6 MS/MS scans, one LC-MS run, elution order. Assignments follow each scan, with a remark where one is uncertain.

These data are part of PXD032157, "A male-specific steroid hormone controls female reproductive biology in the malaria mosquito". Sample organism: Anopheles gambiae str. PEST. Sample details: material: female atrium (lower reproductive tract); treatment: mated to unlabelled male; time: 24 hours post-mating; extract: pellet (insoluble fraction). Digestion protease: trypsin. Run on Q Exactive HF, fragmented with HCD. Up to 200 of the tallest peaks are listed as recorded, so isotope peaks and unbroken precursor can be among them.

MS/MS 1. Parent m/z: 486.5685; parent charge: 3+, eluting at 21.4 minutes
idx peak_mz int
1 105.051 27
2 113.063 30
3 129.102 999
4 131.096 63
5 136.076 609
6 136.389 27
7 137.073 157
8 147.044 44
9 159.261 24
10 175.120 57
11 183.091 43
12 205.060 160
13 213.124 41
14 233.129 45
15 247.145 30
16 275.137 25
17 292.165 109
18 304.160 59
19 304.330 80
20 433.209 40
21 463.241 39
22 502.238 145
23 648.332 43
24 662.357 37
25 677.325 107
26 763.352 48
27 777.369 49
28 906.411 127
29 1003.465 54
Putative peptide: no confident match

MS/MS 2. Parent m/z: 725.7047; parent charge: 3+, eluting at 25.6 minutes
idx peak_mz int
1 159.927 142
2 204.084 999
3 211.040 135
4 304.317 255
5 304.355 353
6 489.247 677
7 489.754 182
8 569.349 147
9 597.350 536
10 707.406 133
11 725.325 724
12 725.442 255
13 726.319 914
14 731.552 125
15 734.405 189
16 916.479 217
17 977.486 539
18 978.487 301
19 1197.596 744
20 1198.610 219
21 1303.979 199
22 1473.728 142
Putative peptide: RLQAQHQDPPSPSQEQSIK with an M+1 precursor (60%)
Annotation: b8^2 = 489.247 | a5 = 569.349 | b5 = 597.350 | b6 = 734.405 | y8 = 916.479 | b8 = 977.486 | b8 iso1 = 978.487 | y11 = 1197.596 | y11 iso1 = 1198.610

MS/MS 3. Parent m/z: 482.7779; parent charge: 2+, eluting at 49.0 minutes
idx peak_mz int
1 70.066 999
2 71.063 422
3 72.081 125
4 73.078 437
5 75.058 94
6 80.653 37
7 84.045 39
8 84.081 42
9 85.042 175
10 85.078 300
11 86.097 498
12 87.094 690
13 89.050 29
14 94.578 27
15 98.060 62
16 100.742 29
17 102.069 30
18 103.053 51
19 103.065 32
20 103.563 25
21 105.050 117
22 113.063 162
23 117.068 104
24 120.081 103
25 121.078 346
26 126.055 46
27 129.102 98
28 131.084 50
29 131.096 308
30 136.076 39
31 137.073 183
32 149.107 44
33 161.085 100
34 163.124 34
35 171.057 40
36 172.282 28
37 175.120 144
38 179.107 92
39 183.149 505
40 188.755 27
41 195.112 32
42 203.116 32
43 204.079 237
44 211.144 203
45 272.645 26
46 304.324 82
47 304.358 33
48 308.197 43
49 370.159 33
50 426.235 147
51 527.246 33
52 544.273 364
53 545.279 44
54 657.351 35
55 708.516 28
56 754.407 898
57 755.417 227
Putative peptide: LPPIPE(+14.02)ER (45%) or LPPIPEE(+14.02)R (45%)
Too few site-determining ions to place the modification firmly.
Annotation, taking the likeliest candidate: immonium P = 70.066 | immonium E-H2O = 84.045 | immonium L/I = 86.097 | y1 = 175.120 | a2 = 183.149 | int(PP) = 195.112 | b2 = 211.144 | y4^2 = 272.645 | b3 = 308.197 | int(PE(+14.02)E) = 370.159 | y7^2 = 426.235 | y4-NH3 = 527.246 | y4 = 544.273 | y4 iso1 = 545.279 | y5 = 657.351 | y6 = 754.407 | y6 iso1 = 755.417

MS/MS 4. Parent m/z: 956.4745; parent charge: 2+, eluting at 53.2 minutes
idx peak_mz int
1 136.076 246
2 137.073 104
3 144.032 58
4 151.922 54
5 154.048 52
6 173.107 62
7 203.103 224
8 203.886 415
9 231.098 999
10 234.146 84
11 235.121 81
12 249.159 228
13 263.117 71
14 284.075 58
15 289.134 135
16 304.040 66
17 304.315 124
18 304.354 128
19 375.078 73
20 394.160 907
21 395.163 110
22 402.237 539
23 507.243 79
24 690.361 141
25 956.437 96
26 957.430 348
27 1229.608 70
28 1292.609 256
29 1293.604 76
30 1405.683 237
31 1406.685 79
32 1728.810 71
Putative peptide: SE(+14.02)YILDDSTAIC(+57.02)KPASK (40%)
Annotation: immonium Y = 136.076 | a2 = 203.103 | b2 = 231.098 | y2 = 234.146 | int(C(+57.02)K) = 289.134 | b3 = 394.160 | b3 iso1 = 395.163 | y4 = 402.237 | b4 = 507.243 | y6 = 690.361 | y12 = 1292.609 | y12 iso1 = 1293.604 | y13 = 1405.683 | y13 iso1 = 1406.685

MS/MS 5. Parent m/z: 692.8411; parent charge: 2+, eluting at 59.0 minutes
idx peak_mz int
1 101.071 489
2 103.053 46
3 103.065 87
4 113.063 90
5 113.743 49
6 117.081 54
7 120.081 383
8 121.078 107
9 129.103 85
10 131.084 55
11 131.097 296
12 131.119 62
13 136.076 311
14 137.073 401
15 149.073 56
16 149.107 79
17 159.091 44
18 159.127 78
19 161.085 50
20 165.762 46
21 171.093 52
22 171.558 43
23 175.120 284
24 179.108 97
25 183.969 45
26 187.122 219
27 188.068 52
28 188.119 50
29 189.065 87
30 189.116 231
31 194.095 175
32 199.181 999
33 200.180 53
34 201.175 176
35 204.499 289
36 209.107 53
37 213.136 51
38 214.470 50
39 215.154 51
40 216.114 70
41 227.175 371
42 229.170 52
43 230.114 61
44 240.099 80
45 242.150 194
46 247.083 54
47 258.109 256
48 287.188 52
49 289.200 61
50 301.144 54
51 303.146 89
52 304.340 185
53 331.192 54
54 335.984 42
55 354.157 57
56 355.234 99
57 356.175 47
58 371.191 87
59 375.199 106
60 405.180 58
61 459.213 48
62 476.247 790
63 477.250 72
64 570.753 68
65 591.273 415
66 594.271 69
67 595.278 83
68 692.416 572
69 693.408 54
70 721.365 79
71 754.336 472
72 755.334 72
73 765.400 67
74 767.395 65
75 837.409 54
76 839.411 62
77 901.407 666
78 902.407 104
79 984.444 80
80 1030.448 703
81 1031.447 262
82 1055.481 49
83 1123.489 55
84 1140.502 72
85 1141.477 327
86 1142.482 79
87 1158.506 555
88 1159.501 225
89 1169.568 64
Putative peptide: ILQEFYDTGE(+14.02)R (90%)
Annotation: immonium Q = 101.071 | immonium F = 120.081 | immonium Y = 136.076 | y1 = 175.120 | a2 = 199.181 | b2 = 227.175 | int(QE-CO) = 230.114 | int(QE-H2O) = 240.099 | int(LQ) = 242.150 | int(QE) = 258.109 | b3 = 355.234 | int(LQE) = 371.191 | y3 = 375.199 | int(QEF) = 405.180 | y4 = 476.247 | y4 iso1 = 477.250 | y9-H2O^2 = 570.753 | y5 = 591.273 | y6 = 754.336 | y6 iso1 = 755.334 | y7 = 901.407 | y7 iso1 = 902.407 | y8 = 1030.448 | y8 iso1 = 1031.447 | y9-H2O = 1140.502 | y9-NH3 = 1141.477 | y9-NH3 iso1 = 1142.482 | y9 = 1158.506 | y9 iso1 = 1159.501

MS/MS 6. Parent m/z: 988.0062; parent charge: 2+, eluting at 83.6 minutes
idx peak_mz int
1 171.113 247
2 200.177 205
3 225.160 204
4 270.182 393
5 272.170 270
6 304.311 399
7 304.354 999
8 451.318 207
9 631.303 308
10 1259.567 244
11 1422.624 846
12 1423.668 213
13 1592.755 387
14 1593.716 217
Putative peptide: GLVLGLYE(+14.02)QEIDTEEPR (15%) or GLVLGLYEQE(+14.02)IDTEEPR (15%) or GLVLGLYEQEID(+14.02)TEEPR (5%)
Too few site-determining ions to place the modification firmly.
Annotation, taking the likeliest candidate: b2 = 171.113 | b3 = 270.182 | y2 = 272.170 | y5 = 631.303 | y10 = 1259.567 | y11 = 1422.624 | y13 = 1592.755